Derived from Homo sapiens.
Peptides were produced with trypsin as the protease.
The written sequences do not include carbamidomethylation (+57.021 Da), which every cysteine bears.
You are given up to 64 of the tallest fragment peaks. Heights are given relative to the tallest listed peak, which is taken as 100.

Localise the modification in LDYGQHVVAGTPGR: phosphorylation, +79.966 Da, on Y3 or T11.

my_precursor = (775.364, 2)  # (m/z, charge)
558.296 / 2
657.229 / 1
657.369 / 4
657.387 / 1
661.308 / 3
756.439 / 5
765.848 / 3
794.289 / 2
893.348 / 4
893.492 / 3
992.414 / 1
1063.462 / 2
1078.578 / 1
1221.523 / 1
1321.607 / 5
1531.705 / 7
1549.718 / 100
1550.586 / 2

The residue carrying it is Y3: LDY[Phospho]GQHVVAGTPGR. Judged by y7 at 657.369, y8 at 756.439 and b7 at 893.348, the fit is to Y3 and not to T11.

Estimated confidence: 0.99
Fragment assignments:
precursor: 1549.718
y8: 756.439
y12: 1321.607
y7: 657.369
b7: 893.348
y12 2+: 661.308
y9: 893.492
y6: 558.296
b6: 794.289
b9: 1063.462
y11: 1078.578
b8: 992.414
b11: 1221.523
b5: 657.229